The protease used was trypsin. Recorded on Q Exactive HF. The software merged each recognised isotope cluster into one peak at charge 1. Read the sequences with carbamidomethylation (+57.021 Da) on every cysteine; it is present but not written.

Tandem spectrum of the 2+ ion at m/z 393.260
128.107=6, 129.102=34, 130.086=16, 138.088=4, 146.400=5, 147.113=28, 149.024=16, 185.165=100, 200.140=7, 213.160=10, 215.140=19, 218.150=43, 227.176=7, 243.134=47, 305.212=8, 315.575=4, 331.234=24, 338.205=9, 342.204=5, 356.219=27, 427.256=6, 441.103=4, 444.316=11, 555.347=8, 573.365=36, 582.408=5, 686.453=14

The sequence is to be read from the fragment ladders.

The precursor at m/z 393.260, charge 2+, has a neutral mass of 784.505 Da.

y series read C-terminus first; origin at water plus a proton (19.018):
y1 147.113: +128.095 = K
y2 218.150: +71.037 = A
y3 331.234: +113.084 = L/I
y4 444.316: +113.082 = L/I
y5 573.365: +129.049 = E
y6 686.453: +113.088 = L/I
Step from the final y ion to the whole peptide (MH+): 99.06 = V

b series from the N-terminal end, starting value H+ (1.007):
b2 213.160: +212.153 = a gap, perhaps L/I + V
b3 342.204: +129.044 = E

Matched peptide: VIELLAK. Calculated mass: 784.506 Da. The mass differences alone cannot distinguish L from I.

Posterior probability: 0.99
Interpreted peaks:
mz,ion
129.102,y1-H2O
130.086,y1-NH3
147.113,y1
185.165,a2
200.140,y2-H2O
213.160,b2
215.140,int IE-CO
218.150,y2
227.176,int LL
243.134,int IE
331.234,y3
338.205,int IEL-H2O
342.204,b3
356.219,int IEL
427.256,int ELLA
444.316,y4
555.347,y5-H2O
573.365,y5
686.453,y6